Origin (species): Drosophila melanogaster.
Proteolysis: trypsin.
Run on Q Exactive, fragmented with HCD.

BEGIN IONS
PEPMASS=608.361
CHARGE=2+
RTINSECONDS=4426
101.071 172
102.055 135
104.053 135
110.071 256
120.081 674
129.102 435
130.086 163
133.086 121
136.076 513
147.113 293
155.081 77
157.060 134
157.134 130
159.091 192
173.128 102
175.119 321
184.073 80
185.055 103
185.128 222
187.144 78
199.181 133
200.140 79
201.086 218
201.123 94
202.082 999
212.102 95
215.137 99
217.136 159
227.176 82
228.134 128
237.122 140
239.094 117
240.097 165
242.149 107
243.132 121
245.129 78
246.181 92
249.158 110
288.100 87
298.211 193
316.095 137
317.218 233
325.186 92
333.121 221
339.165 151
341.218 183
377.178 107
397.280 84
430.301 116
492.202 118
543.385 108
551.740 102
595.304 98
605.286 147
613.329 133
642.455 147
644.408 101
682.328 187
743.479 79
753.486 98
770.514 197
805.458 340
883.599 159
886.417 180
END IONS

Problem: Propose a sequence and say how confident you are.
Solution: SNMLQVLIAVK (near certain)

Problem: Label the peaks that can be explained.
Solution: b2 202.082; y1-18 129.102; y1 147.113; y3 317.218; b3 333.121; y7 770.514; internal LIA 298.211; internal LQV 341.218; imm Q 101.071; y1-17 130.086; y8 883.599; y6 642.455; b3-17 316.095; imm M 104.053; y4 430.301; y5 543.385; b2-17 185.055; y7-17 753.486; y2 246.181; internal VLIA 397.280; b2-18 184.073